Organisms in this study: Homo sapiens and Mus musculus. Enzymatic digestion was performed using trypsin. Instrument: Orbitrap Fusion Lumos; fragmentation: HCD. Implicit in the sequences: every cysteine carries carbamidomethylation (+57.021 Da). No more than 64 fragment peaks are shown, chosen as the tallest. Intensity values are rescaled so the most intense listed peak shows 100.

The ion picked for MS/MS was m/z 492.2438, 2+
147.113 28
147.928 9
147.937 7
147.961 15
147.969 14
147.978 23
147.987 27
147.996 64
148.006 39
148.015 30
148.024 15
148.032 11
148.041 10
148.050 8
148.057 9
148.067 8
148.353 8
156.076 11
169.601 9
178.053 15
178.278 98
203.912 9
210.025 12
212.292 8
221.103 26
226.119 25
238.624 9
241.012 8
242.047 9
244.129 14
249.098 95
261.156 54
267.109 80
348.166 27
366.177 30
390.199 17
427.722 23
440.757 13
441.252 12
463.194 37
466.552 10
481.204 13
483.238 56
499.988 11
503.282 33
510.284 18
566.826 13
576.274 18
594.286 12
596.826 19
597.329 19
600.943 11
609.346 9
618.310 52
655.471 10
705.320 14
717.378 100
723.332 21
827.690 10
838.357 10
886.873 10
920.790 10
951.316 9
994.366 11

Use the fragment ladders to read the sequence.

The precursor at m/z 492.2438, charge 2+, has a neutral mass of 982.473 Da.

y ladder from the C-terminus, baseline water + proton = 19.018:
y1 147.113: +128.095 = K
y2 261.156: +114.043 = N
y3 390.199: +129.043 = E
y4 503.282: +113.083 = L/I
y5 618.310: +115.028 = D
y6 717.378: +99.068 = V
Whole peptide (MH+) minus the last y ion: 266.10 = a gap that may be E + H (this step gives no order)

b ladder, starting at 1.007 for a proton, read from the N-terminus:
b2 267.109: +266.102 = a gap that may be E + H (this step gives no order)
b3 366.177: +99.068 = V
b4 481.204: +115.027 = D
b5 594.286: +113.082 = L/I
b6 723.332: +129.046 = E
From the last b ion to the whole peptide (MH+, less water): 242.14 = a gap that may be E + L/I, or K + N (this step gives no order)

That gives <gap 266.102>VDLENK; these steps do not settle the rest. Leu and Ile weigh the same, so both are written L.

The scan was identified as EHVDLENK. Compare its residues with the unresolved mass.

EH accounts for the 266.102 gap (calc. 266.102).
Its calculated mass is 982.472 Da, and the precursor gives 982.473.

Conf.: high
What each peak is:
ion	m/z
y1	147.113
y2	261.156
y3	390.199
y4	503.282
y5	618.310
y6	717.378
y7++	427.722
b2	267.109
b3	366.177
b4	481.204
b5	594.286
b6	723.332
y2-NH3	244.129
b2-H2O	249.098
b3-H2O	348.166
b4-H2O	463.194
b5-H2O	576.274
b6-H2O	705.320
precursor-H2O++	483.238